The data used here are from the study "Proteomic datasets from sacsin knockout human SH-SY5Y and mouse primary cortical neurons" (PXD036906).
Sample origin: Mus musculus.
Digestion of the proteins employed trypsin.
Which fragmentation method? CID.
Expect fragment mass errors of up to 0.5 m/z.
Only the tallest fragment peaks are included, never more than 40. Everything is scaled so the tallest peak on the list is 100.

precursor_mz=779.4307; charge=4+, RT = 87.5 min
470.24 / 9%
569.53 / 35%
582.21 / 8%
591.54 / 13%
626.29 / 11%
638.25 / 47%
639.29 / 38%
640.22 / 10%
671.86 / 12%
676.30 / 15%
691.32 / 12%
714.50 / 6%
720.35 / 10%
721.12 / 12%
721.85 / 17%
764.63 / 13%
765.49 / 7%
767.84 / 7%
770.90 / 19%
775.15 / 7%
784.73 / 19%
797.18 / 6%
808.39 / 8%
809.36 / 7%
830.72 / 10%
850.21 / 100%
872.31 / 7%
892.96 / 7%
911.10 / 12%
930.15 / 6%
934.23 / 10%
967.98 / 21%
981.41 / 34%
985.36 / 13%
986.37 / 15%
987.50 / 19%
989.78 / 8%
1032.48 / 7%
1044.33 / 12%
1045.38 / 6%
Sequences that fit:
#1 [TMT6plex]-VLALPGK[TMT6plex]PPFLTQLHSC[Carbamidomethyl]FQTMDR, probability 90%
Mods: a TMT 6/10/11-plex tag on the N-terminus, a TMT 6/10/11-plex tag on K7 and carbamidomethylation on C17 | Calculated monoisotopic mass: 3113.6924 Da | Share of listed intensity explained: 25% | Bond coverage: 6 of 22 | Source protein: Protein kinase C beta type (Prkcb, P68404) | Location: 393-415 | Observed mass: 3113.694 Da
Ions assigned: 569.53 (b7^2); 967.98 (b14^2); 591.54 (y9^2); 691.32 (b15^3); 1044.33 (y8); 911.10 (b13^2); 626.29 (b4); 720.35 (b16^3); 830.72 (y19^3); 989.78 (y16^2); 775.15 (p-H2O^4); 1045.38 (y8 M+1)